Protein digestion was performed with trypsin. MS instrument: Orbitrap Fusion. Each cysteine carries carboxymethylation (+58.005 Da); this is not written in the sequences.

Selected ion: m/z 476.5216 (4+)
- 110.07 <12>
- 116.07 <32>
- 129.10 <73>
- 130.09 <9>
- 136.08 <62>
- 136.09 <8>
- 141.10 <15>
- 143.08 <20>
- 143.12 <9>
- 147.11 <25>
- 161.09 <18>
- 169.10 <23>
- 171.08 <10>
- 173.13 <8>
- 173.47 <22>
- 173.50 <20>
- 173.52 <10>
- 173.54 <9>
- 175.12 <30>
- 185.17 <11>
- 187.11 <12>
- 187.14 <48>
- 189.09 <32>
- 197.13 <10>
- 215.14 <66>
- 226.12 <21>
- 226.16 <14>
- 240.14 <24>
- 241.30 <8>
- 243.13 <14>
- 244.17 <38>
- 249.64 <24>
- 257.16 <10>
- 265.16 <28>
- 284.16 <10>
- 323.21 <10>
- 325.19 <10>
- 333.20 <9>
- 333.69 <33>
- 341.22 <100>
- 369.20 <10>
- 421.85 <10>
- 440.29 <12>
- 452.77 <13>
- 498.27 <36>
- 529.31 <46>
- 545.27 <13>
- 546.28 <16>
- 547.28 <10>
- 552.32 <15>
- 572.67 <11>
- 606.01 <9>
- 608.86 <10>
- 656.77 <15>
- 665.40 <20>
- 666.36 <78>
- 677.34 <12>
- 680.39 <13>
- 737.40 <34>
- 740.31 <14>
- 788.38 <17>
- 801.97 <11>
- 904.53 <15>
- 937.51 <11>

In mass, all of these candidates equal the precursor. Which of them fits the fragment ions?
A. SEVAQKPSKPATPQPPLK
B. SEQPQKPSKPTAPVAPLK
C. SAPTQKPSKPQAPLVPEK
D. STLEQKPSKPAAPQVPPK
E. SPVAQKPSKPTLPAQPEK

It is D, STLEQKPSKPAAPQVPPK. The matched b and y ions number 2 for A, 3 for B, 3 for C, 11 for D and 4 for E.

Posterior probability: 99%
Labelled peaks:
341.22 → y3
129.10 → y1-H2O
244.17 → y2
189.09 → b2
147.11 → y1
240.14 → PAA internal
665.40 → y6
161.09 → a2
904.53 → y9
226.16 → y2-H2O
452.77 → y9²⁺
440.29 → y4
323.21 → y3-H2O
325.19 → PQV internal
608.86 → y12²⁺
171.08 → b2-H2O
284.16 → b3-H2O
606.01 → y17³⁺
130.09 → y1-NH3
333.20 → y6²⁺